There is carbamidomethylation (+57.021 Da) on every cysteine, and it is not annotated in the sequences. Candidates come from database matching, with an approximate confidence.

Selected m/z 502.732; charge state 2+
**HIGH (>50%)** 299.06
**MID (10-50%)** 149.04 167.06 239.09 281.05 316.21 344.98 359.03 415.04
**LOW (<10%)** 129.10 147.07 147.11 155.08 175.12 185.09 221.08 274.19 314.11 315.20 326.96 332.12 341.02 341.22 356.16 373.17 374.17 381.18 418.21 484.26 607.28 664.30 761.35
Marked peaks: 175.12: y(1) | 607.28: y(7) | 664.30: y(8) | 761.35: y(9) | 381.18: y(9)++
Sequences that fit:
1. GWPGSGSGSGR, 90%
PTMs: none | Formula: C41H61N15O15 | Calculated monoisotopic mass: 1003.4472 Da | Share of listed intensity explained: 3% | Cleavages seen: 4 of 10 | Observed mass: 1003.449 Da

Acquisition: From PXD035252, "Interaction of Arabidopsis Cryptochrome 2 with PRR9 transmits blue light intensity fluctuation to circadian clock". Sample origin: Arabidopsis thaliana. Recorded for this sample: genotype: PRR9:PRR9-GFP transgenic; material: seedlings; treatment: blue light 40 µmol m-2 s-1; time: 5 h blue light from ZT0 (ZT5); medium: MS medium with 3% sucrose; extract: GFP-Trap immunoprecipitation of PRR9-GFP, on-bead trypsin digest. Proteins were digested with trypsin. Fragmentation by HCD; spectra measured on Orbitrap Fusion Lumos.